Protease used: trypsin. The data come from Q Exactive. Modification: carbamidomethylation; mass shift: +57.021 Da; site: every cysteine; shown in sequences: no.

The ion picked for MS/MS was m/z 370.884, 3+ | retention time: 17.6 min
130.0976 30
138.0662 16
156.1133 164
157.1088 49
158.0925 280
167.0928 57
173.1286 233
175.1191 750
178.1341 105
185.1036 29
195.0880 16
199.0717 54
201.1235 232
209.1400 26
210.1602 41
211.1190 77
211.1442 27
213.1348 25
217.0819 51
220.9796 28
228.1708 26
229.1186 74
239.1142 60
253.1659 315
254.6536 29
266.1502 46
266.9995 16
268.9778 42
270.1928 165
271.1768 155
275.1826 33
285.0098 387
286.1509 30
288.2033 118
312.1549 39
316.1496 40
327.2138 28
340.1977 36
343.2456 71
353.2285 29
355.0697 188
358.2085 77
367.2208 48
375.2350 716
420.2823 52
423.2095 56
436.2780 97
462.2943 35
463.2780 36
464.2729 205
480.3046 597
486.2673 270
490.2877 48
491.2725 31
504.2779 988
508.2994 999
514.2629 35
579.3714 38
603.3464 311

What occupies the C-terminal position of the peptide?
Residue: arginine (R).

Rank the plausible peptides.
LRTHVESLR
Posterior probability: 99%
Alternative assignments: none found

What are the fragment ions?
m/z 508.2994: b4
m/z 504.2779: y4
m/z 175.1191: y1
m/z 375.2350: y3
m/z 480.3046: a4
m/z 253.1659: b2-NH3
m/z 603.3464: y5
m/z 158.0925: y1-NH3
m/z 486.2673: y4-H2O
m/z 173.1286: internal-SL-CO
m/z 201.1235: internal-SL
m/z 270.1928: b2
m/z 271.1768: y2-NH3
m/z 288.2033: y2
m/z 358.2085: y3-NH3
m/z 211.1190: internal-TH-CO
m/z 229.1186: internal-VE
m/z 343.2456: a3
m/z 239.1142: internal-TH
m/z 199.0717: internal-ES-H2O
m/z 217.0819: internal-ES
m/z 157.1088: y1-H2O
m/z 490.2877: b4-H2O
m/z 316.1496: internal-VES
m/z 491.2725: b4-NH3
m/z 254.6536: b4^2
m/z 353.2285: b3-H2O